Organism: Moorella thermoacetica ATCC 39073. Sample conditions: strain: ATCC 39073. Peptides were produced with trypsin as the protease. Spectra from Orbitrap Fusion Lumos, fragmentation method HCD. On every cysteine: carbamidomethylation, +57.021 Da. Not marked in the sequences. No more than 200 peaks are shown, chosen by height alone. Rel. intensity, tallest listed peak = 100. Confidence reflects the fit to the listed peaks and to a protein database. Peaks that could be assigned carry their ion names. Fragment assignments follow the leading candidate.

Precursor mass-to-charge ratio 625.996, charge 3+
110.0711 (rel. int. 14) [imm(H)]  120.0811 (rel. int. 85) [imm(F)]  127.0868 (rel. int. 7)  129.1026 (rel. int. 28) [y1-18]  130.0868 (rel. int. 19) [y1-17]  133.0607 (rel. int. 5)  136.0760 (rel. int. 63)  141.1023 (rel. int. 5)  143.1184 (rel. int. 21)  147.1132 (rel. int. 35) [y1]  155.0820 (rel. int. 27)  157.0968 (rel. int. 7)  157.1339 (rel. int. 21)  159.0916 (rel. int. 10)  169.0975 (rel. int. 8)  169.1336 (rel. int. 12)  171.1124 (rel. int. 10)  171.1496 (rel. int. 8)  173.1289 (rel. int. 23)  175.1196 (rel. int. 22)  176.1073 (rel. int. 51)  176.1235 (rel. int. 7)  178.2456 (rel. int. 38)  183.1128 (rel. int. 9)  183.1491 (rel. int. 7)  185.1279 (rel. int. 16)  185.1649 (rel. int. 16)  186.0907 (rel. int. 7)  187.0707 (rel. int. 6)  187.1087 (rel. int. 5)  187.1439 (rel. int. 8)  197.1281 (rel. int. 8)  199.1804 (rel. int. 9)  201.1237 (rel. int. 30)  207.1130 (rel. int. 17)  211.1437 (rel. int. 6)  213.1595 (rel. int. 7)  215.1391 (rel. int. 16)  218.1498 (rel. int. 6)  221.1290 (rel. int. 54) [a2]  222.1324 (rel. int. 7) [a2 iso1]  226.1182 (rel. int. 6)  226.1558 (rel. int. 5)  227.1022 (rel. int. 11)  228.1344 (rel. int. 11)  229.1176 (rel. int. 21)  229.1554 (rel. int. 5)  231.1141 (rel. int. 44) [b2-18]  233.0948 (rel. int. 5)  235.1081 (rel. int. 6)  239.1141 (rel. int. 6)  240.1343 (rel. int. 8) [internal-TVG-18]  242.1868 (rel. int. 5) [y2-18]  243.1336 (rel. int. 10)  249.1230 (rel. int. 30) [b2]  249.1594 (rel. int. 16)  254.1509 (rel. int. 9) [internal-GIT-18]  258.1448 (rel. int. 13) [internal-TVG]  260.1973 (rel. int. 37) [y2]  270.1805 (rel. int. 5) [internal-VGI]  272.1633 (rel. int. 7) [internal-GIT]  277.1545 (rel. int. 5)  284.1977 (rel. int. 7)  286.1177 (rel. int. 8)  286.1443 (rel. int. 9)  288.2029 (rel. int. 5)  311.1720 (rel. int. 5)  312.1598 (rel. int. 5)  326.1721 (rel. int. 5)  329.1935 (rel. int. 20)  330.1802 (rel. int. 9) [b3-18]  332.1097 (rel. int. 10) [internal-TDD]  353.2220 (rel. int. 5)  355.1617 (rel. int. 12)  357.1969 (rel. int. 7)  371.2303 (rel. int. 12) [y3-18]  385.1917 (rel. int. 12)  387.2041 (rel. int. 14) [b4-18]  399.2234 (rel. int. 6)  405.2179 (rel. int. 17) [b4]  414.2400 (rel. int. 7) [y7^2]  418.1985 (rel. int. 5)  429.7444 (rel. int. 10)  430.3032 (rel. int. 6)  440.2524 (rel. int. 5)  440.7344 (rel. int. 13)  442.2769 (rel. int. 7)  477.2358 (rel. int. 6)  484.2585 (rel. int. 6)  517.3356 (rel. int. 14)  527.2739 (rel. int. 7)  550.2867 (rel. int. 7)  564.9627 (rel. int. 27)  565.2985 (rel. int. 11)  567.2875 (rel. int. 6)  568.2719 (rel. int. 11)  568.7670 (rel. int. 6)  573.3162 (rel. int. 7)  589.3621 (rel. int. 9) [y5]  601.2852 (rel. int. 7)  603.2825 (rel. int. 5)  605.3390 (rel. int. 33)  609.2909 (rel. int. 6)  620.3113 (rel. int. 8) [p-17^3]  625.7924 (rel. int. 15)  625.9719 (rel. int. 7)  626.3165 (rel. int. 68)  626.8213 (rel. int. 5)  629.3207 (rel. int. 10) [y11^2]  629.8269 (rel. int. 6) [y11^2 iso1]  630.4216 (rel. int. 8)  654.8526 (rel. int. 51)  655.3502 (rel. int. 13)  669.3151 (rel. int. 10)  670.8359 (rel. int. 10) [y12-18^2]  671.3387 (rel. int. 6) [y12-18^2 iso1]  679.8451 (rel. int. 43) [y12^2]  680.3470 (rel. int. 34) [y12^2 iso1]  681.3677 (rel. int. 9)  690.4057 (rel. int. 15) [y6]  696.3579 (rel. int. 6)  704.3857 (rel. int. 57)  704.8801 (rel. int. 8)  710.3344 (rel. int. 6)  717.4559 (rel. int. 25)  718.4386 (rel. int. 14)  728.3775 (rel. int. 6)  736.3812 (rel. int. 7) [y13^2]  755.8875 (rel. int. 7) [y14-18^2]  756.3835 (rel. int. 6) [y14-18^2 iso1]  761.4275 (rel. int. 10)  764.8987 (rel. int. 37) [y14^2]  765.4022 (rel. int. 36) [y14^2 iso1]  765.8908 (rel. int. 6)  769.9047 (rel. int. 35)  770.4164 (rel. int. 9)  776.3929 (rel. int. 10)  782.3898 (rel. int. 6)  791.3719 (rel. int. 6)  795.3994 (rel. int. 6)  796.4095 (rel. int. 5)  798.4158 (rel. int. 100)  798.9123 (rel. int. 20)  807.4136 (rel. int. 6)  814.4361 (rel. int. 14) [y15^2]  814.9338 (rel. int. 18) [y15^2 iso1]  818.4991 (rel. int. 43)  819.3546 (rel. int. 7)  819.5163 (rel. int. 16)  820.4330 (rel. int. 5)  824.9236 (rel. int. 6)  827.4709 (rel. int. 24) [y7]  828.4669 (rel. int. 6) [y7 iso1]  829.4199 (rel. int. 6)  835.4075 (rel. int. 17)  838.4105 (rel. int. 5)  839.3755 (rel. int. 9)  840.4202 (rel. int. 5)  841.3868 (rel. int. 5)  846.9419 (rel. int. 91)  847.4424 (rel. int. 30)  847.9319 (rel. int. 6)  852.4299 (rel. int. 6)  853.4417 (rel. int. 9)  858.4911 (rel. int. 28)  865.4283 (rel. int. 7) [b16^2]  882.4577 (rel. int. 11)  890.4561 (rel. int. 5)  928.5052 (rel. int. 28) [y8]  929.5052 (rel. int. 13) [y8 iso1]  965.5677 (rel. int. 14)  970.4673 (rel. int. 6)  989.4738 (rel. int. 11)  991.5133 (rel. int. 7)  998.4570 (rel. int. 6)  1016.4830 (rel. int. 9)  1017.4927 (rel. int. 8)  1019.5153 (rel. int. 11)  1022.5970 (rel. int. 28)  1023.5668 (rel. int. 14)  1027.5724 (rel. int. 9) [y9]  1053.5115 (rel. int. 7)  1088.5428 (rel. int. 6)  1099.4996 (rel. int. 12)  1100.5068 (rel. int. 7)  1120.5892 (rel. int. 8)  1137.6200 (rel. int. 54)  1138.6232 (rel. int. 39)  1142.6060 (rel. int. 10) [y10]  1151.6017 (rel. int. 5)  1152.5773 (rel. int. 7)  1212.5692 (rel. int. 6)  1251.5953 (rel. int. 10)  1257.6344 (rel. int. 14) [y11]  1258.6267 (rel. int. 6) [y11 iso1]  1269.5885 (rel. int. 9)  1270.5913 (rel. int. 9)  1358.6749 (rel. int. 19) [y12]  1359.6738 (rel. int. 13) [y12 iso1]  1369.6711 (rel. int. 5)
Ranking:
1) FTVGITDDVTHTSLEIK: 99%
Modified residues: none | Elemental formula: C83H134N20O29 | Monoisotopic mass: 1874.9626 Da | Explained intensity: 30% | Residues whose order the peaks leave open: F1-T2, S13-E15